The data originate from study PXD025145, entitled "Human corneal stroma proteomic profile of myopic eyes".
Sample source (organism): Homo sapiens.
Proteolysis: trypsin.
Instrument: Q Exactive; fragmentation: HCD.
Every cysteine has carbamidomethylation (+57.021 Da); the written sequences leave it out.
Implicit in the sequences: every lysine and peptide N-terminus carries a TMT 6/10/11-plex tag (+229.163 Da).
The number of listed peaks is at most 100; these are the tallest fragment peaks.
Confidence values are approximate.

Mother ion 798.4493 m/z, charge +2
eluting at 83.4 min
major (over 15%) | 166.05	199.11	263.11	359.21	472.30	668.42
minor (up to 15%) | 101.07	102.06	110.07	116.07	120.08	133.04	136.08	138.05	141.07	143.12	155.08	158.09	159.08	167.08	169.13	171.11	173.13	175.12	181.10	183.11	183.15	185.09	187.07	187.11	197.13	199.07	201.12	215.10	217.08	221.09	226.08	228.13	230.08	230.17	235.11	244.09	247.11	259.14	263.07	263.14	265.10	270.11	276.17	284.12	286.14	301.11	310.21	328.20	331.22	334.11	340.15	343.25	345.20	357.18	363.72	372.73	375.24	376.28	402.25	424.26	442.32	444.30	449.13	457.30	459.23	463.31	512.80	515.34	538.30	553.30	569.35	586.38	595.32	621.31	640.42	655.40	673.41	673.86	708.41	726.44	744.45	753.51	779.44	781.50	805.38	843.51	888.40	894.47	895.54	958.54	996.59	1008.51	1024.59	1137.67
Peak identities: 166.05 y1 | 263.11 y2 | 459.23 y4 | 359.21 b1 | 472.30 b2 | 569.35 b3 | 668.42 b4 | 781.50 b5 | 895.54 b6 | 1024.59 b7 | 1137.67 b8 | 199.11 y2-CH4SO | 331.22 a1 | 444.30 a2 | 640.42 a4 | 753.51 a5 | 996.59 a7 | 169.13 internal-PV-CO | 197.13 internal-PV | 226.08 internal-NE-H2O | 228.13 internal-LN | 244.09 internal-NE | 310.21 internal-IPV | 357.18 internal-LNE | 424.26 internal-PVLN | 553.30 internal-PVLNE | 102.06 immonium E | 230.17 intact tag
Rank 1: EIPVLNELPVPM[Oxidation]
Confidence: 90%
Other contenders: EIPVLNELPVP[Oxidation]M (confidence 10%)
The doubt is over which residue is modified.
Modifications: oxidation on M12
Theoretical neutral mass: 1594.8843 Da
Backbone bonds with an ion: 10 of 11
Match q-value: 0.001
Peptide ends: one end was not made by the enzyme